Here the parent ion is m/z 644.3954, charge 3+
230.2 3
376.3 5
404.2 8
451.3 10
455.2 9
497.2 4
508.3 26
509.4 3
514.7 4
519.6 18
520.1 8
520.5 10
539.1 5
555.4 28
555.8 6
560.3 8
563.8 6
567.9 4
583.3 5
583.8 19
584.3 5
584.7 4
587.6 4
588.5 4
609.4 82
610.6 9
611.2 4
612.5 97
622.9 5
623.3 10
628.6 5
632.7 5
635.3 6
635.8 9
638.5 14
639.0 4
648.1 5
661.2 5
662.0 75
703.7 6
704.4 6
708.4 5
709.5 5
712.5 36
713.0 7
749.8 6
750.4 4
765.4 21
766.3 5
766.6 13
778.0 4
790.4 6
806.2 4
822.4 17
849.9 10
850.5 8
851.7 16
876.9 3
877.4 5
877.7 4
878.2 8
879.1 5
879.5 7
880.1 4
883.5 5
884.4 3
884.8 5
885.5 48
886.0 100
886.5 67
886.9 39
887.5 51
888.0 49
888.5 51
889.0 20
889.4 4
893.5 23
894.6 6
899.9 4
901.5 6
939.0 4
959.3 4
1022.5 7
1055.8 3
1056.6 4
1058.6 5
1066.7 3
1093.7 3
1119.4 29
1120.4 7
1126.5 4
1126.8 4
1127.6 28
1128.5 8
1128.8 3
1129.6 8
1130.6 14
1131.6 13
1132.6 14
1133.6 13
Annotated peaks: y1 +K(tmtpro) at 451.3 | y2 +G at 508.3 | y3 +T at 609.4 | y4 +V at 708.4 | y5 +G at 765.4 | y6 +G at 822.4 | y7 +A at 893.5 | y8 +E at 1022.5 | y9 +A at 1093.7 | b3²⁺ +(tmtpro)-K(tmtpro)TA at 455.2 | b5²⁺ +EA at 555.4 | b6²⁺ +G at 583.8 | b7²⁺ +G at 612.5 | b8²⁺ +V at 662.0 | b9²⁺ +T at 712.5 | precursor-H2O³⁺ at 638.5 | y2 isotope at 509.4 | y3 isotope at 610.6 | y5 isotope at 766.3 | y7 isotope at 894.6
Possible identities:
#1 (tmtpro)-K(tmtpro)TAEAGGVTGK(tmtpro): confident, 99%
Mods: a TMTpro tag on the N-terminus, a TMTpro tag on K1 and a TMTpro tag on K11 | Calculated monoisotopic mass: 1930.1669 Da | Mass error: -1.3 ppm | Backbone bonds with an ion: 9 of 10 | Source protein: Poly [ADP-ribose] polymerase 1 (PARP1, P09874) | Protein positions: 87-97 | Order taken from the database: K1-T2

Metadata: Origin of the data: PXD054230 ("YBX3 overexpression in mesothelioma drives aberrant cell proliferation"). Biological source: Homo sapiens. The study examines changes in RNA-binding proteins in malignant pleural mesothelioma using orthogonal organic phase separation (OOPS). Interfaces (RNA-bound proteins) and inputs (total proteome) of three patient-derived mesothelioma cell lines and healthy primary control cells grown under standard conditions were TMT-multiplexed and analysed, with each deposited result covering all cell lines. Conditions of this sample: material: cultured cells; mixed conditions: mesothelioma patient-derived cell lines 7T, 8T, 13T and healthy primary control cells. Proteolysis: trypsin. Setup: Orbitrap Fusion Lumos, CID. Expect fragment mass errors of up to 0.5 m/z.